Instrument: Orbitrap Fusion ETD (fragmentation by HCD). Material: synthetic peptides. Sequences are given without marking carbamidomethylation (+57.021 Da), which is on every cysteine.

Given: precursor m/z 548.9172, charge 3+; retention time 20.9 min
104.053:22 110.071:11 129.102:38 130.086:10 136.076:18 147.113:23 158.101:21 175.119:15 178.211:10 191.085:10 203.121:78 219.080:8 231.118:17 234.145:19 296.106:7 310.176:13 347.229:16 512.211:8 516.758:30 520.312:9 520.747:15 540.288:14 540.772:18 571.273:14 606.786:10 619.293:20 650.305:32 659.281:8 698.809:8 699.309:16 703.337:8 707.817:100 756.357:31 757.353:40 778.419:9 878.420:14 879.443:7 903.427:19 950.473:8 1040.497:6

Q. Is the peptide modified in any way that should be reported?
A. No, none to report.

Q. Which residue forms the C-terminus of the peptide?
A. R, arginine.

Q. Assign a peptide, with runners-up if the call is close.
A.
1. MVDSATHFHGNCLR: 99%

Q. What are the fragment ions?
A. {"175.119": "y1 +R", "619.293": "y5", "756.357": "y6 +H", "903.427": "y7 +F", "1040.497": "y8 +H", "520.747": "y8++", "571.273": "y9++ +T", "606.786": "y10++ +A", "650.305": "y11++ +S", "707.817": "y12++ +D", "757.353": "y13++ +V", "231.118": "b2 +MV", "698.809": "y12-H2O++", "699.309": "y12-NH3++", "203.121": "a2", "104.053": "immonium M", "110.071": "immonium H"}

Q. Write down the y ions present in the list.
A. y1, y5, y6, y7, y8, y9, y10, y11, y12 and y13.